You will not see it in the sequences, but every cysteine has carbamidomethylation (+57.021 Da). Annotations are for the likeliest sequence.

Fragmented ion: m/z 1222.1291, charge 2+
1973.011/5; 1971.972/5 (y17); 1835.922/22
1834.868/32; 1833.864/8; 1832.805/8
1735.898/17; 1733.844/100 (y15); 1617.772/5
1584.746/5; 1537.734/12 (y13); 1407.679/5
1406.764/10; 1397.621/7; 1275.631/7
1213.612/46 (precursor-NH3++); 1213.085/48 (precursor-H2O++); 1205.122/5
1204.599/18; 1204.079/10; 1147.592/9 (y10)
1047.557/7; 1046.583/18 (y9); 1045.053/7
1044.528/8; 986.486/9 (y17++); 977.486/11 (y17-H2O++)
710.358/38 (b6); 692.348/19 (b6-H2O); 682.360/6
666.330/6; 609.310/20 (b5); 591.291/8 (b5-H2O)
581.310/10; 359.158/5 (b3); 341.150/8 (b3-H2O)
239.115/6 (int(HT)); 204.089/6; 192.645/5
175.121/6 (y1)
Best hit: EQTLHTPVMMQTPQLTSTIMR
How sure: high
Elemental formula: C103H175N29O33S3
Error: +15.0 ppm
Matched intensity: 63%
Protein match: Cohesin subunit SA-2 (STAG2, Q8N3U4)
Taxon: Homo sapiens
Neutral mass: 2442.244 Da
Stretches of unproven order: E1-T3, P7-V8, M9-Q11, P13-M20

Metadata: Biological source: Homo sapiens. Experimental condition: strain: HK-2; material: cells. Digestion: trypsin. Mass spectrometer: Q Exactive. Fragmentation method: HCD.